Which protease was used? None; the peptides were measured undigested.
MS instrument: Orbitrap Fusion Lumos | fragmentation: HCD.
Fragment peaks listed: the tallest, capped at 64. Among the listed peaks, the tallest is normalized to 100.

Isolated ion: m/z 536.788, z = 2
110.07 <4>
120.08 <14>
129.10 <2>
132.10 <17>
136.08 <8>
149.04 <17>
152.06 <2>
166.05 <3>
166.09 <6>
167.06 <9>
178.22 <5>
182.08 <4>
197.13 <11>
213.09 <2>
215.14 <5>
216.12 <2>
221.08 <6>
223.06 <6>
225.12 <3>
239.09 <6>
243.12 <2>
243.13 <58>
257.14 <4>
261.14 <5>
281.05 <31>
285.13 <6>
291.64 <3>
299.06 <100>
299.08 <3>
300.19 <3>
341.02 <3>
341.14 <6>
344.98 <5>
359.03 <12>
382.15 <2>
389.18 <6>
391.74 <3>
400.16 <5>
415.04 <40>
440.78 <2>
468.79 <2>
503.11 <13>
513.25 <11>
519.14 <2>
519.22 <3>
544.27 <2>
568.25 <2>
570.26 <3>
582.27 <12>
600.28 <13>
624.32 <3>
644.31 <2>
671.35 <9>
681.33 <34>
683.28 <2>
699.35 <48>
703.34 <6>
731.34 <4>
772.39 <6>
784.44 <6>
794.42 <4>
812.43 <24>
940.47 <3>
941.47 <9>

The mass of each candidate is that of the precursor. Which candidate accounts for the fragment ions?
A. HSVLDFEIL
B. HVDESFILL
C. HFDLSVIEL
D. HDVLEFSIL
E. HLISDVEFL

HFDLSVIEL (C).

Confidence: 99%
Ions assigned: 110.07 (imm H); 120.08 (imm F); 132.10 (y1); 243.13 (y2-H2O); 257.14 (a2); 261.14 (y2); 285.13 (b2); 291.64 (b5-H2O++); 300.19 (internal LSV); 382.15 (b3-H2O); 400.16 (b3); 513.25 (b4); 582.27 (b5-H2O); 600.28 (b5); 671.35 (a6); 681.33 (b6-H2O); 699.35 (b6); 784.44 (a7); 794.42 (b7-H2O); 812.43 (b7); 941.47 (b8)